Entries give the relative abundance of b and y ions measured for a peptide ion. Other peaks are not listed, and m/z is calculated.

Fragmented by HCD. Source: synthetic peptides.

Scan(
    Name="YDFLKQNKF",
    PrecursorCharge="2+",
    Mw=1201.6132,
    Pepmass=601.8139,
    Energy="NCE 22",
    mz=[166.086, 279.098, 294.181, 408.224, 426.166, 462.769, 519.274, 520.282, 536.283, 539.250, 664.378, 667.345, 777.462, 795.404, 909.446, 924.530, 1037.542, 1039.557],
    i=[116, 521, 87, 72, 434, 999, 854, 246, 174, 159, 391, 43, 217, 72, 188, 261, 87, 58],
    ion=["y1", "b2", "y2", "y3", "b3", "y7^2", "b8^2", "y8^2", "y4", "b4", "y5", "b5", "y6", "b6", "b7", "y7", "b8", "y8"]
)

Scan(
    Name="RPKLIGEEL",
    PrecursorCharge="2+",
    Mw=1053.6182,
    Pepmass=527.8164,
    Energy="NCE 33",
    mz=[132.102, 248.174, 254.161, 261.145, 304.716, 333.227, 382.256, 390.187, 397.748, 447.209, 462.269, 495.340, 560.293, 608.424, 665.446, 794.488, 801.472, 898.524, 923.531],
    i=[390, 10, 260, 150, 20, 30, 140, 20, 240, 30, 749, 340, 50, 719, 280, 999, 40, 30, 539],
    ion=["y1", "b4^2", "b2", "y2", "b5^2", "b6^2", "b3", "y3", "b7^2", "y4", "b8^2", "b4", "y5", "b5", "b6", "b7", "y7", "y8", "b8"]
)

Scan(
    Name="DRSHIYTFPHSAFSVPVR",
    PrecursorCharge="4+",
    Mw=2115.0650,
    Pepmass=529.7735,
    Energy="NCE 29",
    mz=[175.119, 186.124, 248.617, 305.159, 371.240, 386.690, 418.872, 437.214, 447.883, 470.309, 471.562, 496.226, 500.272, 503.261, 510.749, 520.585, 548.799, 549.595, 557.341, 609.310, 622.333, 627.804, 672.857, 704.409, 706.839, 754.388, 775.446, 823.889, 862.478, 873.421, 1020.490, 1096.590],
    i=[210, 120, 150, 240, 549, 150, 370, 70, 400, 90, 240, 999, 130, 60, 120, 60, 360, 80, 380, 270, 70, 90, 270, 470, 60, 400, 280, 110, 280, 60, 80, 60],
    ion=["y1", "y3^2", "b4^2", "b5^2", "y3", "b6^2", "b10^3", "b7^2", "b11^3", "y4", "b12^3", "b4", "y9^2", "y13^3", "b8^2", "b13^3", "y10^2", "b14^3", "y5", "b5", "y11^2", "b10^2", "y12^2", "y6", "b12^2", "y13^2", "y7", "b14^2", "y8", "b7", "b8", "y10"]
)

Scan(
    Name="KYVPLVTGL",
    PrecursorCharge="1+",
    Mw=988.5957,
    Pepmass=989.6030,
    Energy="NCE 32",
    mz=[189.123, 290.171, 292.166, 389.239, 391.234, 488.287, 502.324, 599.376, 601.371, 698.445, 700.439, 801.487, 858.508],
    i=[30, 80, 20, 110, 310, 30, 40, 999, 290, 100, 450, 140, 60],
    ion=["y2", "y3", "b2", "y4", "b3", "b4", "y5", "y6", "b5", "y7", "b6", "b7", "b8"]
)

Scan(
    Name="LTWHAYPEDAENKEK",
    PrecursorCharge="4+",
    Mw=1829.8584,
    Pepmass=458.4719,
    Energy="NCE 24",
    mz=[147.113, 215.139, 259.650, 269.642, 276.155, 353.837, 359.690, 386.692, 404.250, 408.191, 417.204, 477.556, 481.725, 518.293, 530.251, 538.277, 539.583, 557.254, 573.265, 609.314, 611.783, 647.302, 715.831, 718.373, 772.378, 833.400, 962.443, 1059.495],
    i=[30, 100, 20, 10, 10, 90, 150, 20, 10, 10, 70, 180, 10, 60, 420, 10, 569, 30, 999, 40, 70, 130, 260, 40, 60, 70, 20, 20],
    ion=["y1", "b2", "y4^2", "b4^2", "y2", "y9^3", "y6^2", "b6^2", "y3", "y10^3", "y7^2", "y12^3", "y8^2", "y4", "y9^2", "b4", "y13^3", "b9^2", "y14^3", "b5", "y10^2", "y11^2", "y12^2", "y6", "b6", "y7", "y8", "y9"]
)